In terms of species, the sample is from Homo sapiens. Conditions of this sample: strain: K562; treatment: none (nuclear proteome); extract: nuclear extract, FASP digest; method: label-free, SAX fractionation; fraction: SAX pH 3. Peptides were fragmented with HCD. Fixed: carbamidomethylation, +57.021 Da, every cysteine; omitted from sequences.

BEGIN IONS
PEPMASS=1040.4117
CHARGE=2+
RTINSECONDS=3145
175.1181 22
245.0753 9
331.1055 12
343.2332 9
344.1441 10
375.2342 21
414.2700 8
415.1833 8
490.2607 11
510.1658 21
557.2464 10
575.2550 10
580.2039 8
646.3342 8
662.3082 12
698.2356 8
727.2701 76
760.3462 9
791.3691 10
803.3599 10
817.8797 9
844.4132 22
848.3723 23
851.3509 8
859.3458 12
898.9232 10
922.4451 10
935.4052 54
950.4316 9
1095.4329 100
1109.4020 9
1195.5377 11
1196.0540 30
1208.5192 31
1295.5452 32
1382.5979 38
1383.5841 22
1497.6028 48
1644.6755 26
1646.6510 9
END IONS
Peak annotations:
mz,ion
175.1181,y1
331.1055,b3-H2O
375.2342,y3
490.2607,y4
510.1658,internal-CSFD
662.3082,y6
698.2356,b6
848.3723,y8
935.4052,y9
1095.4329,y10
1208.5192,y11
1295.5452,y12
1497.6028,y14
1644.6755,y15
Peptide candidates: {"TSCSFDSSICSGEGDDSLR": "99%"}
Mods: only the fixed ones | Molecular formula: C80H126N24O37S2 | Calculated mass: 2078.8157 Da | Precursor error: -3.3 ppm | Explained intensity: 52% | Cleavages seen: 12 of 18 | Order not shown by the fragments: T1-S4, G12-E13, G14-D15, S17-L18